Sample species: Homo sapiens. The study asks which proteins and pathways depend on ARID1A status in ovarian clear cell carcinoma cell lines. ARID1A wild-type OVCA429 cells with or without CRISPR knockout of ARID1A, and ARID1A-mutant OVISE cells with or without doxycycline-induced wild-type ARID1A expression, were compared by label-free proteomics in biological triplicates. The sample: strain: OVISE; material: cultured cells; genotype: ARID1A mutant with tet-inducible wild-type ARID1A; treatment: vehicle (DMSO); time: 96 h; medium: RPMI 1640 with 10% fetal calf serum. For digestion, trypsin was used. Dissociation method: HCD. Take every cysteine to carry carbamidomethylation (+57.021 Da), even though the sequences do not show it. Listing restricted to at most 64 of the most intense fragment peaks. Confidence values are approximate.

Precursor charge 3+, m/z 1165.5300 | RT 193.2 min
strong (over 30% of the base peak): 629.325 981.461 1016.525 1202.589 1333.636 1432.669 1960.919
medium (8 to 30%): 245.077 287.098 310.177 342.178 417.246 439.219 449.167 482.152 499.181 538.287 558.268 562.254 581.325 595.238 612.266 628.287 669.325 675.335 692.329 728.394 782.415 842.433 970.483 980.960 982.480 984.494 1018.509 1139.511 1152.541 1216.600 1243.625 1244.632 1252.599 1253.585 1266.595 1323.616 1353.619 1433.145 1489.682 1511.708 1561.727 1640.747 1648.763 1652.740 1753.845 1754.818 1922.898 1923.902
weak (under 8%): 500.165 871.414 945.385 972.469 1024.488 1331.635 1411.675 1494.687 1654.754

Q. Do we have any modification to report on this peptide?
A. Yes, it carries deamidation on N13.

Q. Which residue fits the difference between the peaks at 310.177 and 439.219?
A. Spacing 129.042 -> glutamate (E), residue mass 129.043.

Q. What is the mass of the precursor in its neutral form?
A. 3493.568 Da, the result of (m/z minus 1.00728) times 3.

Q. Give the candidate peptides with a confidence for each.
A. GNDETIGFEDILN(+0.98)DPSQSEVMGEPHLMVEYK
Match probability: 85%
Lower-ranked matches: GNDETIGFEDILNDPSQSEVMGEPHLMVEYK as its M+1 isotope [10%]
Either deamidation, or the instrument picked a heavier isotope.

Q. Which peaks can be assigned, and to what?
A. 1016.525: y8, 1960.919: y17, 1202.589: y10, 1333.636: y11, 1432.669: y12, 310.177: y2, 612.266: b6-H2O, 669.325: y5, 1648.763: y14, 439.219: y3, 1433.145: y25(2+), 1152.541: y20(2+), 538.287: y4, 499.181: b5-H2O, 980.960: y17(2+), 449.167: internal GFED, 1489.682: y26(2+), 245.077: internal DE, 287.098: b3, 1266.595: y22(2+), 782.415: y6, 1561.727: y13, 945.385: b9-H2O, 500.165: b5-NH3

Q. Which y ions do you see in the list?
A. y2, y3, y4, y5, y6, y8, y10, y11, y12, y13, y14, y17, y20, y22, y25 and y26.

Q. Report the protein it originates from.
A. Proteasome maturation protein (POMP, Q9Y244), residues 107 to 137.